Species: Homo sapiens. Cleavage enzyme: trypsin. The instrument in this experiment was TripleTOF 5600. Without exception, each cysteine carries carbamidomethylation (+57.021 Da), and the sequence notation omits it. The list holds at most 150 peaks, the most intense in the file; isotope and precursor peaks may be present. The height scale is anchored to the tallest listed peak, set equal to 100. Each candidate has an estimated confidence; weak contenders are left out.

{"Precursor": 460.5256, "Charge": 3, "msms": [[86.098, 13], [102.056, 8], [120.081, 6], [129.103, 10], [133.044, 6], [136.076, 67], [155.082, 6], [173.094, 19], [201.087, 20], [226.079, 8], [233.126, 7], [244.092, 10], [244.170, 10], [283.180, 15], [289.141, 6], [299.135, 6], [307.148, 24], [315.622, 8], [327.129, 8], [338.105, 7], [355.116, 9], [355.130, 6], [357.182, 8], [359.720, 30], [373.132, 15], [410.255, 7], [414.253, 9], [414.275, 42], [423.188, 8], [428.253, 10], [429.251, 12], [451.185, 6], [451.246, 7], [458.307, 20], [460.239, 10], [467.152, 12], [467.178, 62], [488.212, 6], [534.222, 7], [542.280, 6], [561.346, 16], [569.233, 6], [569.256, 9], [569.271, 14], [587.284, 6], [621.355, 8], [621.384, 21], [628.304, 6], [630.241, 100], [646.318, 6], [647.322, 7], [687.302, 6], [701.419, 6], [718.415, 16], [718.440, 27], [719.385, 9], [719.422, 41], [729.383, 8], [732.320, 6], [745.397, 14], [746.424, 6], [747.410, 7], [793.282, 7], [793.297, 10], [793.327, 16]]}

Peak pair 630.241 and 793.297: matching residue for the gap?
The separation is 163.056, consistent with tyrosine (Y) at residue mass 163.063.

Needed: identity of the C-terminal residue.
Lysine (K)

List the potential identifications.
ENELTYYCCK (prob. 0.99)

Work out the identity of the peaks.
86.098,imm L/I
102.056,a(1)
129.103,y(1)-18
133.044,imm C(cam)
136.076,imm Y
226.079,b(2)-18
244.092,b(2)
307.148,y(2)
315.622,y(4)^2
355.130,b(3)-18
373.132,b(3)
467.178,y(3)
569.256,b(5)-18
630.241,y(4)
732.320,b(6)-18
793.297,y(5)

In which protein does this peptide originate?
CD59 glycoprotein (CD59, P13987), residues 81 to 90.

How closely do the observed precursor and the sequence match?
We calculate m/z 460.5251, so the error is +1.2 ppm.

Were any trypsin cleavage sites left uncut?
Missed cleavages: none.

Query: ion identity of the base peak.
The signal at m/z 630.241 is annotated y(4): the last 4 residues (YCCK), charge 1+.